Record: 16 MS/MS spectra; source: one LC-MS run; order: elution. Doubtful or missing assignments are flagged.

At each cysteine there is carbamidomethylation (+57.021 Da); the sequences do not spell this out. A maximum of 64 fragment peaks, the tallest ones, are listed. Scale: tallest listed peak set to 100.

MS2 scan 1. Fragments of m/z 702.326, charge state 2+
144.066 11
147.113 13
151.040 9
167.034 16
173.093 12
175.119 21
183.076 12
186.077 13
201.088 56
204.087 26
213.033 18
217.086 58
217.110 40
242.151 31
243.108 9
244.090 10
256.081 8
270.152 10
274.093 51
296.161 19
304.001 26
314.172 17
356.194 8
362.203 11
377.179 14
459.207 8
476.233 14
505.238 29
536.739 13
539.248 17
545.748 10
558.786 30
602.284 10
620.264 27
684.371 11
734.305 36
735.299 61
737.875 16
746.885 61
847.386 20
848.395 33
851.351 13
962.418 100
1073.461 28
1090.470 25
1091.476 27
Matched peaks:
  175.119 y1
  377.179 y3
  505.238 y4
  620.264 y5
  734.305 y6
  847.386 y7
  962.418 y8
  1090.470 y9
  545.748 y9++
  602.284 y10++
  201.088 b2
  314.172 b3
  1073.461 y9-NH3
  536.739 y9-H2O++
  183.076 b2-H2O
  296.161 b3-H2O
  539.248 b5-H2O
  173.093 a2
  242.151 int(LQ)
  1091.476 y9 isotope
Peptide call: EALQN[Deamidated]INDQSDR
Reliability: 0.98
Other possibilities: n/a
PTMs: deamidation on N5
Elemental formula: C55H90N18O25
Calculated monoisotopic mass: 1402.6325 Da
Explained intensity: 47%
Measured neutral mass: 1402.637 Da

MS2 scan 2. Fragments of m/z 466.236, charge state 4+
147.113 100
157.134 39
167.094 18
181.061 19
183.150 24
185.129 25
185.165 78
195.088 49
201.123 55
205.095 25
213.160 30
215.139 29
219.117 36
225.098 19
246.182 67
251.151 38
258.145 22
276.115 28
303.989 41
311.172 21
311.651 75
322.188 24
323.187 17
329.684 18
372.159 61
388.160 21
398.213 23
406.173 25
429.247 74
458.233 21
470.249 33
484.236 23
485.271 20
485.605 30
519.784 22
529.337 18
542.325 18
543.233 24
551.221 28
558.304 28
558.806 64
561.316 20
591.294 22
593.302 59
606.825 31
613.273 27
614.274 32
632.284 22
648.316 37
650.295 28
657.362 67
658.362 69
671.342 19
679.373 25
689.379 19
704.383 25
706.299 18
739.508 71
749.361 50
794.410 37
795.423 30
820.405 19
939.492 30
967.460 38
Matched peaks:
  147.113 y1
  246.182 y2
  558.304 y9++
  606.825 y10++
  551.221 b6
  276.115 b6++
  650.295 b7
  704.383 y13-H2O++
  632.284 b7-H2O
Peptide call: PDSHGGVPINHYQVDVK
Reliability: 0.60
Other possibilities: n/a
Measured neutral mass: 1860.915 Da

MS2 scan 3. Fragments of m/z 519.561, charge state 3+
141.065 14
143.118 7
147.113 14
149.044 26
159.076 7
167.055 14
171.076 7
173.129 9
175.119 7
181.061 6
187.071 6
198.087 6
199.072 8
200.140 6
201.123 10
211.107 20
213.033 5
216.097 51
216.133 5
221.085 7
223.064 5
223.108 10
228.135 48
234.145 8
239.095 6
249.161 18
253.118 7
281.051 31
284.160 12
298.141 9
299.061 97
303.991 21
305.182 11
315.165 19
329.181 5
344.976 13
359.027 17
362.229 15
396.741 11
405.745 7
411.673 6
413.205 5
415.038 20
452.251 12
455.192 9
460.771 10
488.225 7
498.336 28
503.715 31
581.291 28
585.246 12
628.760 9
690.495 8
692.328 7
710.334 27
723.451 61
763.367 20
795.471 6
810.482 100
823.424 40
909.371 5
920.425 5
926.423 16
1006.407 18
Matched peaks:
  147.113 y1
  411.673 y6++
  909.371 y7
  455.192 y7++
  503.715 y8++
  585.246 y9++
  628.760 y10++
  187.071 b2
  159.076 a2
Peptide call: ADLSYPSHCCAFK at M+1
Reliability: 0.90
Other possibilities: n/a
PTMs: only the fixed ones
Elemental formula: C67H98N18O21S2
Calculated monoisotopic mass: 1554.6595 Da
Explained intensity: 9%
Measured neutral mass: 1555.661 Da (M+1 peak)

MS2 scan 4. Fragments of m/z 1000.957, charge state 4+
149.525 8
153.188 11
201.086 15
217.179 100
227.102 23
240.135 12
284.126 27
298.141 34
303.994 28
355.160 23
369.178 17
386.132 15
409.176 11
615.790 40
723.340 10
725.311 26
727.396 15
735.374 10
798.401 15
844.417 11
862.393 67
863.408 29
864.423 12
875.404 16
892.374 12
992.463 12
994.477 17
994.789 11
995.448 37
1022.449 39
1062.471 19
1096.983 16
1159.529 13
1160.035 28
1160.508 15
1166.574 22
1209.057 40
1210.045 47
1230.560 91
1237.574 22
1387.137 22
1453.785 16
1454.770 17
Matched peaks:
  409.176 y3
  862.393 y7
  1062.471 y9
  1230.560 y11
  615.790 y11++
  227.102 b2
  298.141 b3
  1022.449 b11
  1159.529 b23++
  1209.057 b24++
  1237.574 b25++
  798.401 y7-CH4SO
  1166.574 y11-CH4SO
  875.404 b10-H2O
  240.135 int(APA)
  284.126 int(GPE)
  355.160 int(EPQ)
  369.178 int(AAEP)
  1160.035 b23++ isotope
Peptide call: EPAPPN[Deamidated]GSAAEPPATEGSREENQVGPEAPAAEPQDLDM[Oxidation]K
Reliability: 0.75
Other possibilities: n/a
Measured neutral mass: 3999.799 Da

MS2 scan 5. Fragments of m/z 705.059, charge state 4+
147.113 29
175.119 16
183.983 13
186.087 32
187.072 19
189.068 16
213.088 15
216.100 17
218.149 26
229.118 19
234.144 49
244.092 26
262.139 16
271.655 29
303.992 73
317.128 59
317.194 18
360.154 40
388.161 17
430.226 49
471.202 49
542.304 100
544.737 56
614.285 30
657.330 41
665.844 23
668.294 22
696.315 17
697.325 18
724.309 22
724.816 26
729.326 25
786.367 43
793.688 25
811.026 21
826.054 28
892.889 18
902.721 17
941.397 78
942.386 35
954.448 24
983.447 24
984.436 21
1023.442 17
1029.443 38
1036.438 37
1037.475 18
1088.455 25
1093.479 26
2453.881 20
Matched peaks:
  147.113 y1
  234.144 y2
  614.285 y5
  729.326 y6
  941.397 y8
  471.202 y8++
  1088.455 y9
  544.737 y9++
  724.309 y12++
  1036.438 y18++
  189.068 b2
  317.128 b3
  388.161 b4
  1093.479 b21-H2O++
  360.154 int(PFD)
  724.816 y12++ isotope
Peptide call: MGQAGSTISNSHAQPFDFPDDHQN[Deamidated]SK
Reliability: 0.80
Other possibilities: MGQAGSTISNSHAQPFDFPDDHQ[Deamidated]NSK - 0.10
The site of the modification is ambiguous.
Measured neutral mass: 2816.207 Da

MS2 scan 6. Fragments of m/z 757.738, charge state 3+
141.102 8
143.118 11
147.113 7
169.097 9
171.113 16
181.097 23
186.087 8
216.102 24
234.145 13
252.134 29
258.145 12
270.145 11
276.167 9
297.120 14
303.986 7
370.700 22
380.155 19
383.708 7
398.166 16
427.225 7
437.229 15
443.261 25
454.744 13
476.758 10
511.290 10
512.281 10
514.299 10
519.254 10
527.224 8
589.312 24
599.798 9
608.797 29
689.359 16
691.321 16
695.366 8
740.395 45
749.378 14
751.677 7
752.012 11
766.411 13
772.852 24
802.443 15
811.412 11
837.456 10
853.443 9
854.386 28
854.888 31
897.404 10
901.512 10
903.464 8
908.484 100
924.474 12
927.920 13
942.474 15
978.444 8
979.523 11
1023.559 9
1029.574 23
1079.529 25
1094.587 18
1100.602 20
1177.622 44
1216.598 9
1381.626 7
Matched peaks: no ion series assigned
Peptide call: unknown
Measured neutral mass: 2270.192 Da

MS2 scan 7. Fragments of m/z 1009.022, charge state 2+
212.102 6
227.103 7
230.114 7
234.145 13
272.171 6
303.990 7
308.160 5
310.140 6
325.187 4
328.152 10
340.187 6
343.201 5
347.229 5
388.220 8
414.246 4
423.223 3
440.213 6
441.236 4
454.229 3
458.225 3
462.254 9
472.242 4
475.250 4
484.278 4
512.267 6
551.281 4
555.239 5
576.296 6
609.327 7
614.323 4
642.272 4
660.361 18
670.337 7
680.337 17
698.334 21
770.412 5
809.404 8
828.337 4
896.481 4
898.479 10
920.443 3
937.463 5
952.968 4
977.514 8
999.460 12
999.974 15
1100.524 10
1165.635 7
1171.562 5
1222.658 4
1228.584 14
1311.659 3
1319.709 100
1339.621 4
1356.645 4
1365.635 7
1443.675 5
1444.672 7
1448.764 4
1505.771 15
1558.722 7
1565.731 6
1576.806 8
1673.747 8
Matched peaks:
  272.171 y2
  414.246 y4
  614.323 y6
  770.412 y8
  898.479 y10
  1165.635 y13
  1222.658 y14
  1319.709 y15
  660.361 y15++
  1448.764 y16
  1505.771 y17
  1576.806 y18
  227.103 b2
  328.152 b3
  441.236 b4
  512.267 b5
  698.334 b7
  310.140 b3-H2O
  423.223 b4-H2O
  551.281 b6-H2O
  680.337 b7-H2O
  484.278 a5
  670.337 a7
  212.102 int(GPG)
  325.187 int(GPGL)
Peptide call: PETLAGEPGPGLGAGVAEAAPR
Reliability: 0.99
Other possibilities: n/a
PTMs: none
Elemental formula: C87H141N25O30
Calculated monoisotopic mass: 2016.0276 Da
Explained intensity: 53%
Measured neutral mass: 2016.029 Da

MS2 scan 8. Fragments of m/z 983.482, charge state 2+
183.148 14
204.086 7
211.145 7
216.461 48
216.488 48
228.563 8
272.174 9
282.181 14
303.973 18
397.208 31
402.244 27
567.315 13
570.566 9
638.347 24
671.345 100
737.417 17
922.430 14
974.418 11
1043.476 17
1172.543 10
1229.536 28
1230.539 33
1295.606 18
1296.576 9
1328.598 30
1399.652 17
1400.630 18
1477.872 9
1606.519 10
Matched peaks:
  402.244 y4
  671.345 y7
  1043.476 y11
  1229.536 y13
  1328.598 y14
  1399.652 y15
  211.145 b2
  282.181 b3
  397.208 b4
  567.315 b6
  638.347 b7
  737.417 b8
  1295.606 b14
  183.148 a2
  1230.539 y13 isotope
Peptide call: PLADGLAVGEGEADPGDGLGR
Reliability: 0.90
Other possibilities: n/a
PTMs: none
Elemental formula: C82H132N24O32
Calculated monoisotopic mass: 1964.9439 Da
Explained intensity: 63%
Measured neutral mass: 1964.949 Da

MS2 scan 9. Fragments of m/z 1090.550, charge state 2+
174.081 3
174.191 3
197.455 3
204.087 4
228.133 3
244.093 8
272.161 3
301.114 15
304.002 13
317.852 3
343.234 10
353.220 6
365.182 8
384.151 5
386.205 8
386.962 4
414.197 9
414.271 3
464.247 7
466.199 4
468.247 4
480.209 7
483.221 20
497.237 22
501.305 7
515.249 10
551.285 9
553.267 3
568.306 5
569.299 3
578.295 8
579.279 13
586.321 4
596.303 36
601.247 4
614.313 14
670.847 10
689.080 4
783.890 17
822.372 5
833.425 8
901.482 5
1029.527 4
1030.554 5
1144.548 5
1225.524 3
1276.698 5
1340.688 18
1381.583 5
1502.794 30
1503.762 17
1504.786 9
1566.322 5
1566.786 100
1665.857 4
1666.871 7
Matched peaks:
  343.234 y3
  414.271 y4
  501.305 y5
  901.482 y9
  1029.527 y10
  1340.688 y13
  670.847 y13++
  1566.786 y15
  783.890 y15++
  1665.857 y16
  833.425 y16++
  244.093 b2
  301.114 b3
  414.197 b4
  515.249 b5
  614.313 b6
  1276.698 y13-CH4SO
  1502.794 y15-CH4SO
  497.237 b5-H2O
  596.303 b6-H2O
  386.205 a4
  586.321 a6
  272.161 int(GLT)
  1666.871 y16 isotope
Peptide call: DQGLTVPEPVDQGPM[Oxidation]VSAPVK
Reliability: 0.65
Other possibilities: DQGLTVPEPVDQGP[Oxidation]MVSAPVK - 0.10
The site of the modification is ambiguous.
Measured neutral mass: 2179.085 Da

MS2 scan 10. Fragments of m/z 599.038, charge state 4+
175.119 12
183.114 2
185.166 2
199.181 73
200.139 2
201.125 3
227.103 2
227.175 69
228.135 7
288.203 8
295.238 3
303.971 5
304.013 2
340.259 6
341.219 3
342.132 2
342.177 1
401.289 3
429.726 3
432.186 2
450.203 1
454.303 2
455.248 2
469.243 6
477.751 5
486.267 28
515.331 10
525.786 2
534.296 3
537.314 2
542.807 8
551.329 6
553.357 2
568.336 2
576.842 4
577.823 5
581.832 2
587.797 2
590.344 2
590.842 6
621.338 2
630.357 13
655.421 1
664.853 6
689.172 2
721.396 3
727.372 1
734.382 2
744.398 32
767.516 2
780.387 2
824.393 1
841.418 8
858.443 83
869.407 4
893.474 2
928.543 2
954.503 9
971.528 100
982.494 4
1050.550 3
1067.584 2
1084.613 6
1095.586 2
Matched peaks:
  553.357 y4
  928.543 y7
  577.823 y9++
  621.338 y10++
  664.853 y11++
  721.396 y12++
  450.203 b4
  200.139 y3-NH3++
  432.186 b4-H2O
Peptide call: QFSSPEDCLSSPEFLDHIRK at M+1
Reliability: 0.90
Other possibilities: n/a
PTMs: only the fixed ones
Elemental formula: C104H158N28O35S
Calculated monoisotopic mass: 2391.1165 Da
Explained intensity: 4%
Measured neutral mass: 2392.123 Da (M+1 peak)

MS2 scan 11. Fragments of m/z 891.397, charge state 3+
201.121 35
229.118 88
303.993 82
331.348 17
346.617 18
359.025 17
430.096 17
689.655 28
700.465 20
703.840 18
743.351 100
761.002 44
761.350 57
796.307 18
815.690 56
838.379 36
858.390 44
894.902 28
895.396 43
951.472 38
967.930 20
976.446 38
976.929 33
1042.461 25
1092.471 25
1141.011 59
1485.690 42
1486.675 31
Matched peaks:
  838.379 y6
  951.472 y7
  1485.690 y12
  743.351 y12++
  894.902 y15++
  976.446 y16++
  1092.471 y18++
  1141.011 y19++
  761.002 y19+++
  229.118 b2
  967.930 y16-NH3++
  201.121 a2
  895.396 y15++ isotope
Peptide call: VEYPTMYSTDPENGHIFN[Deamidated]CIQR
Reliability: 0.60
Other possibilities: VEYPTMYSTDPENGHIFNCIQ[Deamidated]R - 0.25
The site of the modification is ambiguous.
Measured neutral mass: 2671.169 Da

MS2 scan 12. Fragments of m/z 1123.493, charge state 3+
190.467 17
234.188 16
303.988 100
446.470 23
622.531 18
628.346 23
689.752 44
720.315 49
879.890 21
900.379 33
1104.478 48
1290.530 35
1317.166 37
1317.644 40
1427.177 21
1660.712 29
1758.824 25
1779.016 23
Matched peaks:
  900.379 y7
  1104.478 y9
  1290.530 y11
  1660.712 y15
  720.315 b6
Peptide call: SEFDQIDTSNPNCVVIADAGEGFSYQNM[Oxidation]NK at M+2
Reliability: 0.60
Other possibilities: n/a
Measured neutral mass: 3367.457 Da (M+2 peak)

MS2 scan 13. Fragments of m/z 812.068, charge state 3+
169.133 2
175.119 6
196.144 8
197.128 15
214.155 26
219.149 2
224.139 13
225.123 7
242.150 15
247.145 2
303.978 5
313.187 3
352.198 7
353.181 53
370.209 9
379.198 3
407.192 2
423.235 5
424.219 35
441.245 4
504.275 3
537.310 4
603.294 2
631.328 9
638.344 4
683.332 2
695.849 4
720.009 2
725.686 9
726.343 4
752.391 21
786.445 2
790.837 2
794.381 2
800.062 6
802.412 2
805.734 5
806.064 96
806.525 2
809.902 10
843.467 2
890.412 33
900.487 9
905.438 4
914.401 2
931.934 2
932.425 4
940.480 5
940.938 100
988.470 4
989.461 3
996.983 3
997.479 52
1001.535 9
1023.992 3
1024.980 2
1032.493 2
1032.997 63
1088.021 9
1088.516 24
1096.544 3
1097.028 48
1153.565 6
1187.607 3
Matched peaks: no ion series assigned
Peptide call: no reliable match
Measured neutral mass: 2433.182 Da

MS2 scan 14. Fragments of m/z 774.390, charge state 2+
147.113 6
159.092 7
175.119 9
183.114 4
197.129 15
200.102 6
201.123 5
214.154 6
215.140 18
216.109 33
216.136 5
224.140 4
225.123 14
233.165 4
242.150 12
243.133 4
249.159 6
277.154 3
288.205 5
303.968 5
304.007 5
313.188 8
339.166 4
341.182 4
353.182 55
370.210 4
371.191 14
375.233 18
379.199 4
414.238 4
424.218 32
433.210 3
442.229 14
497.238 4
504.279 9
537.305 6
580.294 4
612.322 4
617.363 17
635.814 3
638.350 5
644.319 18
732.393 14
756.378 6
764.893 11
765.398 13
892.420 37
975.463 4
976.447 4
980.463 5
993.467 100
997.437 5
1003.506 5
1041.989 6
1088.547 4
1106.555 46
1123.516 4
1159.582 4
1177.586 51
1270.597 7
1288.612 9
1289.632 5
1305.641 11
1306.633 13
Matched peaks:
  175.119 y1
  288.205 y2
  375.233 y3
  504.279 y4
  617.363 y5
  732.393 y6
  892.420 y7
  993.467 y8
  497.238 y8++
  1106.555 y9
  1177.586 y10
  1305.641 y11
  243.133 b2
  371.191 b3
  442.229 b4
  975.463 y8-H2O
  976.447 y8-NH3
  1088.547 y9-H2O
  1159.582 y10-H2O
  580.294 y10-H2O++
  1288.612 y11-NH3
  644.319 y11-H2O++
  225.123 b2-H2O
  353.182 b3-H2O
  424.218 b4-H2O
  537.305 b5-H2O
  638.350 b6-H2O
  215.140 a2
  414.238 a4
  765.398 precursor-H2O++
  183.114 int(SL-H2O)
  200.102 int(QA)
  201.123 int(SL)
  214.154 int(LQ-CO)
  242.150 int(LQ)
  313.188 int(LQA)
  1306.633 y11 isotope
Peptide call: Q[Deamidated]LQALTCDLESLR
Reliability: 0.75
Other possibilities: QLQ[Deamidated]ALTCDLESLR - 0.20
The site of the modification is ambiguous.
Measured neutral mass: 1546.765 Da

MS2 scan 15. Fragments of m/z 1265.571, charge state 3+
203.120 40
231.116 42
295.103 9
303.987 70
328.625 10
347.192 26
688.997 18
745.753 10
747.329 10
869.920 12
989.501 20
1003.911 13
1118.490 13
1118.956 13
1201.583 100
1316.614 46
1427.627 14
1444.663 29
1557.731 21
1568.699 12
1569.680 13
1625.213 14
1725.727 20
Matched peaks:
  347.192 y3
  989.501 y9
  1201.583 y11
  1316.614 y12
  1444.663 y13
  1557.731 y14
  1568.699 y28++
  231.116 b2
  1118.490 b21++
  1427.627 y13-NH3
  203.120 a2
Peptide call: MVLGGAQADDAGTYHCTATEWIQDPDGSWAQIAEK at M+2
Reliability: 0.60
Other possibilities: n/a
Measured neutral mass: 3793.691 Da (M+2 peak)

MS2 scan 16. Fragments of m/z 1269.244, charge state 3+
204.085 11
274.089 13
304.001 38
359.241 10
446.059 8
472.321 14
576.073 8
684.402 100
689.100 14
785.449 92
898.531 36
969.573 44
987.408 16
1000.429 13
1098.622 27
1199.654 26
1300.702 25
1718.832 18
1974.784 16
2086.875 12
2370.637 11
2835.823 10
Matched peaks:
  359.241 y3
  472.321 y4
  684.402 y6
  785.449 y7
  898.531 y8
  969.573 y9
  1098.622 y10
  1199.654 y11
  1300.702 y12
  1718.832 y16
  987.408 b18++
  2086.875 b19
Peptide call: IDEPSTPYHSMVADDEDALSDSETTEALTPDILAR at M+1
Reliability: 0.90
Other possibilities: n/a
PTMs: none
Elemental formula: C160H250N40O65S
Calculated monoisotopic mass: 3803.7207 Da
Explained intensity: 75%
Measured neutral mass: 3804.710 Da (M+1 peak)

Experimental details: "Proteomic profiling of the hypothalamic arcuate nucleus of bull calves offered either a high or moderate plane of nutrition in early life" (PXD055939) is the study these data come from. Sample from Bos taurus. Conditions of this sample: material: hypothalamic arcuate nucleus. Cleaved with trypsin. MS/MS on Q Exactive HF, fragmentation by HCD.